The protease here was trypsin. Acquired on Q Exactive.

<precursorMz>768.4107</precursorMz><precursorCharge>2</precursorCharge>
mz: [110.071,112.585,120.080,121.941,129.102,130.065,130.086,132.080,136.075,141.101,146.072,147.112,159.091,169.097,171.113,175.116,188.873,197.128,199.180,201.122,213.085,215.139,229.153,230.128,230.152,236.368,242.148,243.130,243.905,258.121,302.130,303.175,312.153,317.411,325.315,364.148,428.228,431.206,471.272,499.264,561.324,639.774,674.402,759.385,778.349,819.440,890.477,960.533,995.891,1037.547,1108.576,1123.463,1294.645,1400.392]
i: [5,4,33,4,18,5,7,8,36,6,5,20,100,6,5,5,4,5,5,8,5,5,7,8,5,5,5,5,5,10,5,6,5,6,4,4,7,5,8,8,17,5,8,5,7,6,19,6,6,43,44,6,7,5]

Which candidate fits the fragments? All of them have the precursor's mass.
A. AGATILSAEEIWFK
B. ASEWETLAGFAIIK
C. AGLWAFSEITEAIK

Option C. Looking at matched b and y ions, we get 1 for A, 1 for B and 10 for C.

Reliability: 99%
Marked peaks: 120.080 [F immonium] | 129.102 [y1-H2O] | 130.086 [y1-NH3] | 147.112 [y1] | 159.091 [W immonium] | 171.113 [int(GL)] | 197.128 [int(IT-H2O)] | 215.139 [int(IT)] | 230.128 [int(WA-CO)] | 242.148 [b3] | 243.130 [int(EI)] | 258.121 [int(WA)] | 302.130 [int(TEA)] | 364.148 [int(FSE)] | 428.228 [b4] | 471.272 [a5] | 499.264 [b5] | 561.324 [y5] | 674.402 [y6] | 759.385 [precursor-H2O(2+)] | 890.477 [y8] | 1037.547 [y9] | 1108.576 [y10] | 1294.645 [y11]